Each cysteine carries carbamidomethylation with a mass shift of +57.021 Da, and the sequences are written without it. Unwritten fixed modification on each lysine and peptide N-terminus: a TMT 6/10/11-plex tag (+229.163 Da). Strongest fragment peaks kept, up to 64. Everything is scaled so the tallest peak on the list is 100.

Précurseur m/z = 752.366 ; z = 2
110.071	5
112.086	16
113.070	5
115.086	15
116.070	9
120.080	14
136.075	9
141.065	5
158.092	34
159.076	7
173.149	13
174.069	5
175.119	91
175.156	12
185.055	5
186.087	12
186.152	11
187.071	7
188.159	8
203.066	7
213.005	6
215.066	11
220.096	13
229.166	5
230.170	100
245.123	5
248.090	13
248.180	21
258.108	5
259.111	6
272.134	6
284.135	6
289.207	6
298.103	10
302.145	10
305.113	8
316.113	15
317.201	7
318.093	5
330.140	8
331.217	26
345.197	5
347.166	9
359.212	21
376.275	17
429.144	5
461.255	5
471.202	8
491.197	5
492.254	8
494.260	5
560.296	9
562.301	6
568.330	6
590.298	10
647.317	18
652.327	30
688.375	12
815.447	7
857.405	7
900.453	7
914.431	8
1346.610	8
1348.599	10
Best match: SGSEGPVGAGEGDR
Assignment confidence: almost certain
Molecular formula: C57[13C]4H99N18[15N]O25
Theoretical neutral mass: 1502.7164 Da
Share of listed intensity explained: 44%
Backbone bonds with an ion: 7 of 13
From protein: Zinc finger and BTB domain-containing protein 4 (ZBTB4, Q9P1Z0)
Species: Homo sapiens
Order not fixed by the main ion series: G2-S3, P6-G8, A9-E11, G12-D13
Fragment matches:
112.086: immonium R-NH3
158.092: y1-NH3
175.119: y1
186.087: internal-GAG
230.170: whole tag
258.108: internal-AGE
272.134: y2-H2O
289.207: a1
317.201: b1
330.140: y3-NH3
347.166: y3
461.255: b3
562.301: a4
590.298: b4
647.317: b5
857.405: y9
900.453: b8
914.431: y10

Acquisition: This sample is of Homo sapiens origin. Experimental condition: strain: KKU-055; material: biliary tract cancer cells; extract: whole proteome. Proteins were subjected to digestion with trypsin. Measured on Q Exactive.